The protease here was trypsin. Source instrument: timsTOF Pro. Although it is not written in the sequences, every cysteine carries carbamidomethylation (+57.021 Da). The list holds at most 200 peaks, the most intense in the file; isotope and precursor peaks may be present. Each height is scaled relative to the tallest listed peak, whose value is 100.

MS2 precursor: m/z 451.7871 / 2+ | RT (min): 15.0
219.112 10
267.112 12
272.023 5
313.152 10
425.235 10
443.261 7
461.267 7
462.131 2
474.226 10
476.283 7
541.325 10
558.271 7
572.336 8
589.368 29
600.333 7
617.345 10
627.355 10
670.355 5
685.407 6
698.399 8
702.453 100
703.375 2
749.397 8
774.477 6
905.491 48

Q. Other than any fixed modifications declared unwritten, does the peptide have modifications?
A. None to report.

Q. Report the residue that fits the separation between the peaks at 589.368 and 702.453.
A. With a residue mass of 113.084, leucine or isoleucine (L/I) matches the gap of 113.085.

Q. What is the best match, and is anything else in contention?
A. SILLNSKK
Certainty: very strong

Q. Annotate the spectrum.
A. y4 = 476.283, y5 = 589.368, y6 = 702.453, b5 = 541.325, y5-NH3 = 572.336, int. LNSK = 443.261

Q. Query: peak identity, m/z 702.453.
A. m/z 702.453 represents y6, namely the last 6 residues (LLNSKK), charge 1+.